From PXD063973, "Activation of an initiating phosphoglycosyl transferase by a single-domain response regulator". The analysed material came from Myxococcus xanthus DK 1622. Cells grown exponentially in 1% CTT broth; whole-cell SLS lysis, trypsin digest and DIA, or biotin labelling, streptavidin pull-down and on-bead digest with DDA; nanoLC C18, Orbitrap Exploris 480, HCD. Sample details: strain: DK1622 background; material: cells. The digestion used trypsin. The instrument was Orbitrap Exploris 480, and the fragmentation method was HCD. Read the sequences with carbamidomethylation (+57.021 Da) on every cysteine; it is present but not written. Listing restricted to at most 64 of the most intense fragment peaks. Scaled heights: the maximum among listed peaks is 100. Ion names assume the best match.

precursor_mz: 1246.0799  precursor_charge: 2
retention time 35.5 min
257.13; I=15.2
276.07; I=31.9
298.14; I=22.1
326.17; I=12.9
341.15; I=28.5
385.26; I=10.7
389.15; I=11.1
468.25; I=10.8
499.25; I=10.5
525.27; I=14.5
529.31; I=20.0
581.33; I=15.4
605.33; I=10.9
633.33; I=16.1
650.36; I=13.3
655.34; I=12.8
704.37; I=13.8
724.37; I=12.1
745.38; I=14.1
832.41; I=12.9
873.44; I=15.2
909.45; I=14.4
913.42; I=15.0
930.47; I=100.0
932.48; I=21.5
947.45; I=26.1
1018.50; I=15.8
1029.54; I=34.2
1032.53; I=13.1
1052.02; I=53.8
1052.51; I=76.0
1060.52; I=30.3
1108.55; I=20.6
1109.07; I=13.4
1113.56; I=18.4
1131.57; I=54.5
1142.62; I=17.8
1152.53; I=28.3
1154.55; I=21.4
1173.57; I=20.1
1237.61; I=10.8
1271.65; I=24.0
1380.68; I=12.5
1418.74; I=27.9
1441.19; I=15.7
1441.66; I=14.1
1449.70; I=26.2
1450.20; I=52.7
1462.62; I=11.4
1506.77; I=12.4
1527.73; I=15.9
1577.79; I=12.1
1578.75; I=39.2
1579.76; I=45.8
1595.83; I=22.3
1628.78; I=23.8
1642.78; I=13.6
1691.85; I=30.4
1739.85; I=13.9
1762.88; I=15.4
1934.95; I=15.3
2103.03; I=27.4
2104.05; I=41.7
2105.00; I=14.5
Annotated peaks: 385.26 y3, 529.31 y5, 745.38 y7, 873.44 y8, 930.47 y9, 1029.54 y10, 1142.62 y11, 1271.65 y12, 1418.74 y13, 1578.75 y14, 1691.85 y15, 1762.88 y16, 1934.95 y18, 2103.03 y20, 1052.02 y20(2+), 1108.55 y21(2+), 276.07 b2, 389.15 b3, 913.42 b9, 1462.62 b13, 341.15 int(PAGD), 525.27 int(PAGDAL), 1052.51 y20(2+) isotope, 1579.76 y14 isotope
Proposed peptide: DCLPAGDALCFELVGQTDGSPLR (confident, 99%)
Modified residues: only the fixed ones
Theoretical neutral mass: 2490.1519 Da
Mass error: -2.7 ppm
Intensity explained: 48%
Backbone bonds with an ion: 15 of 22
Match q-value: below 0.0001
Protein match: FHA domain-containing protein (MXAN_0883, Q1DDX9)
Protein positions: 113-135
Precursor neutral mass: 2490.145 Da
Order not fixed by the main ion series: D1-C2, P4-A5, G6-D7, T17-D18, G19-S20, P21-R23